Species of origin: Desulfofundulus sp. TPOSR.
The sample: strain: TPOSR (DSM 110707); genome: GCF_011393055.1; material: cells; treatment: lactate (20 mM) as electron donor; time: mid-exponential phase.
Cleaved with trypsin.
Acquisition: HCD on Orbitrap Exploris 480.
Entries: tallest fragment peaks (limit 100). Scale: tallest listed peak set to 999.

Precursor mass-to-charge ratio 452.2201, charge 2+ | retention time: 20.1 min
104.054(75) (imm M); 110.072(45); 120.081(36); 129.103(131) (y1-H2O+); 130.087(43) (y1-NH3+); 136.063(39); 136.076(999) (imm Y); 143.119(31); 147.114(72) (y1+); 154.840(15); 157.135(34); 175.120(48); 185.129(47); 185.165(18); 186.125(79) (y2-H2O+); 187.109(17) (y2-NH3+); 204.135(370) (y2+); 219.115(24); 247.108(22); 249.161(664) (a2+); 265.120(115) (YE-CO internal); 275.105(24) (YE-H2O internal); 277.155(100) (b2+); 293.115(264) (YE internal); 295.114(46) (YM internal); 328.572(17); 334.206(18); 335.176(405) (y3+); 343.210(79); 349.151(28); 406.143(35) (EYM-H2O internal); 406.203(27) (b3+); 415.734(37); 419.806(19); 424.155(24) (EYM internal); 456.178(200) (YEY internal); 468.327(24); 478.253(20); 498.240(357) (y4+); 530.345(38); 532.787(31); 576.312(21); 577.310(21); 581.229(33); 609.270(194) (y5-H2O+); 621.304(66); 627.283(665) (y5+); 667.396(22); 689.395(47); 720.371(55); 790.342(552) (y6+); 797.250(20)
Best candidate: LYEYMGK
Chance of being right: 99%
Calculated monoisotopic mass: 902.4208 Da; Error: +5.4 ppm; Explained intensity: 85%; Bonds covered: 6 of 6; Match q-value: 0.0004; Observed mass: 902.426 Da; Residues the ladder does not order: none